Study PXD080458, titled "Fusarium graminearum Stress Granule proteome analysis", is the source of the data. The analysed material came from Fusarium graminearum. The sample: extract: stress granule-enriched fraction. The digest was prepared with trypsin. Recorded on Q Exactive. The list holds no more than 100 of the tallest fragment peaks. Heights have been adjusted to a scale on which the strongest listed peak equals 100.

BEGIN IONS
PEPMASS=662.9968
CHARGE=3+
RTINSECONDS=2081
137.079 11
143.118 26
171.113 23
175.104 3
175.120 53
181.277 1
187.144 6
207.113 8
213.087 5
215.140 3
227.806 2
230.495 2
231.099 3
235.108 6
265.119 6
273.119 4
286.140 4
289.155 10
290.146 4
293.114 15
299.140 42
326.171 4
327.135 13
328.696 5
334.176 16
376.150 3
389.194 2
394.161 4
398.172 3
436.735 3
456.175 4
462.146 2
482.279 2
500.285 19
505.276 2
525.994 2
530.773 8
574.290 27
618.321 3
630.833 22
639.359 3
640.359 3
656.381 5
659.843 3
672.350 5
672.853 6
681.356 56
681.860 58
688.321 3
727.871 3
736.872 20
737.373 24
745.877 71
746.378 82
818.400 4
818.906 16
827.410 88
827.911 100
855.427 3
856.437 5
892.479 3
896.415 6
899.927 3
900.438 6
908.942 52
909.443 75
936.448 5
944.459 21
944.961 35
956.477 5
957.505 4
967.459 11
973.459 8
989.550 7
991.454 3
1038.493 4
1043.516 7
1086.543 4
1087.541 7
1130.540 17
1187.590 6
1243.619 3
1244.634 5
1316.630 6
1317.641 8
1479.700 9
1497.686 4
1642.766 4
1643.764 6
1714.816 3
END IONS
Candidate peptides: {"VAYYETLSSTSERPIDR": 0.99}
Modified residues: none
Elemental formula: C86H135N23O31
Monoisotopic mass: 1985.9694 Da
Share of listed intensity explained: 84%
Cleavages seen: 13 of 16
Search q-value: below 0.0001
Observed mass: 1985.969 Da
Residues the ladder does not order: S9-T10, S11-E12, P14-I15
Assignments: y1 at 175.120; y2 at 290.146; y4 at 500.285; y5 at 656.381; y5 2+ at 328.696; y7 2+ at 436.735; y9 2+ at 530.773; y10 2+ at 574.290; y11 2+ at 630.833; y12 2+ at 681.356; y13 2+ at 745.877; y14 2+ at 827.410; y15 2+ at 908.942; y16 2+ at 944.459; b2 at 171.113; b3 at 334.176; y2-NH3 at 273.119; y5-NH3 at 639.359; y7-NH3 at 855.427; y8-NH3 at 956.477; y9-NH3 at 1043.516; y10-NH3 at 1130.540; y12-H2O 2+ at 672.350; y13-H2O 2+ at 736.872; y14-H2O 2+ at 818.400; b8-H2O at 909.443; a2 at 143.118; TL-CO internal at 187.144; AY-CO internal at 207.113; ET-H2O internal at 213.087; TL internal at 215.140; ET internal at 231.099; AY internal at 235.108; YE-CO internal at 265.119; YE internal at 293.114; YY-CO internal at 299.140; PID internal at 326.171; YY internal at 327.135; YET-H2O internal at 376.150; YET internal at 394.161; AYY internal at 398.172; YYE internal at 456.175; y12-H2O 2+ M+1 at 672.853; y12 2+ M+1 at 681.860; y13-H2O 2+ M+1 at 737.373; y13 2+ M+1 at 746.378; y14 2+ M+1 at 827.911; y16 2+ M+1 at 944.961